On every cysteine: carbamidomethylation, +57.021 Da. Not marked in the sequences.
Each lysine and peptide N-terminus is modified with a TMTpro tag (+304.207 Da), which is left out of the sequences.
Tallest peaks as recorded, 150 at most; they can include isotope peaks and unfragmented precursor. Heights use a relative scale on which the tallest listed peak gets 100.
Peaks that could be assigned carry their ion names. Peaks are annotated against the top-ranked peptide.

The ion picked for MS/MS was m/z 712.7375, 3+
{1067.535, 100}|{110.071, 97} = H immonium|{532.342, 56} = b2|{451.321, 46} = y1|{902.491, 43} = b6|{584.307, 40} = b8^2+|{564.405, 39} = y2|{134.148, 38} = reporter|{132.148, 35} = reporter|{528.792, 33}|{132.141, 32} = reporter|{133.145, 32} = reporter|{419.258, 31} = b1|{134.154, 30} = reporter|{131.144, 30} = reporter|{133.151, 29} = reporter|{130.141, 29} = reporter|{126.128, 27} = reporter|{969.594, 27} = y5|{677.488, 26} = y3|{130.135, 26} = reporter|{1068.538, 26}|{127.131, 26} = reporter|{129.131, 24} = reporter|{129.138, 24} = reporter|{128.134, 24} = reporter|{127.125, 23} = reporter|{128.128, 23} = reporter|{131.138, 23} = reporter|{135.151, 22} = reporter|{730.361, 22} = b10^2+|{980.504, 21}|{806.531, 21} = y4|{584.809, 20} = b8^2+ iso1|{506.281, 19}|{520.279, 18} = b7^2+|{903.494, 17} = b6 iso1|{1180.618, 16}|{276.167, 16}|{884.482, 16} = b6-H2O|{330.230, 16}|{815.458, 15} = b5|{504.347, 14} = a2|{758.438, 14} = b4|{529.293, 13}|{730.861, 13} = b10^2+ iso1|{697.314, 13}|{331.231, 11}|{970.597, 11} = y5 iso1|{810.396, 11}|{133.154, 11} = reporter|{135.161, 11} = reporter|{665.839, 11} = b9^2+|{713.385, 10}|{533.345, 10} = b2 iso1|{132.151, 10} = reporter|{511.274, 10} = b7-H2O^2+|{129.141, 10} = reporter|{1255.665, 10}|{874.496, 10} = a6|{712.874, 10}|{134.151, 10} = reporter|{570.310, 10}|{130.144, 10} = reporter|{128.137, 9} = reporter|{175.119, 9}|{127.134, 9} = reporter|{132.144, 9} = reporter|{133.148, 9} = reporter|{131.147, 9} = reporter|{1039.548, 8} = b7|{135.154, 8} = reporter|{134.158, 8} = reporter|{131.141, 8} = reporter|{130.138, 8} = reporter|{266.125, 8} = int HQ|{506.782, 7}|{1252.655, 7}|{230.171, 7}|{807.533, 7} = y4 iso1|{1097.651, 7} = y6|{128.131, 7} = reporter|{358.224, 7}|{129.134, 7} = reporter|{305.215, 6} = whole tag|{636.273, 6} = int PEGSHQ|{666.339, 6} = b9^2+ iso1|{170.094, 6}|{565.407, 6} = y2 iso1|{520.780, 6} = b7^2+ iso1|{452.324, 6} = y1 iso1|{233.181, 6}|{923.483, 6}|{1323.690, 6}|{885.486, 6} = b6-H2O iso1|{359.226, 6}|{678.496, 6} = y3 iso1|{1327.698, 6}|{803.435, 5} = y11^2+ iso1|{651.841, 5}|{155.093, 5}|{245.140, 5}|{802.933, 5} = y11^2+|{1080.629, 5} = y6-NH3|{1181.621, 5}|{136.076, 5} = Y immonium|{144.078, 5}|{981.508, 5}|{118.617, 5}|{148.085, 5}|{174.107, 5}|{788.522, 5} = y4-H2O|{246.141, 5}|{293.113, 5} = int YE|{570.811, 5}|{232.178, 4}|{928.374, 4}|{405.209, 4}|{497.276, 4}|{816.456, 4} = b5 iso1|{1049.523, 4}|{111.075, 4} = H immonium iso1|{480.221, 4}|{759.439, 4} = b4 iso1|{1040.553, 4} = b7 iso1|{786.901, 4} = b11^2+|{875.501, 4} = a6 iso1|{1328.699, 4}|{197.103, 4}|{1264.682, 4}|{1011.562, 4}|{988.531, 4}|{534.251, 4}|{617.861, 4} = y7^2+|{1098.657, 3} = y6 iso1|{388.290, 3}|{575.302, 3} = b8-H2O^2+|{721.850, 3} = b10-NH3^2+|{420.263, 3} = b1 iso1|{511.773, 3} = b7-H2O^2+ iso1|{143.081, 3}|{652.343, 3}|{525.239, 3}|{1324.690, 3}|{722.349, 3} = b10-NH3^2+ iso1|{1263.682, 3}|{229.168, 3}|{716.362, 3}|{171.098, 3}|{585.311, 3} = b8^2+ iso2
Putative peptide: NIPEGSHQYELLK
P(correct): 0.99
Other candidates: n/a
Error: +1.6 ppm
Bond coverage: 11 of 12
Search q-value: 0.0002
Precursor neutral mass: 2135.191 Da
Stretches of unproven order: P3-E4

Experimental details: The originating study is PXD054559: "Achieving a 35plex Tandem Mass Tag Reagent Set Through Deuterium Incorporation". Sample species: Homo sapiens. Recorded for this sample: material: cells. The enzyme used for digestion was trypsin. Fragmentation technique: HCD.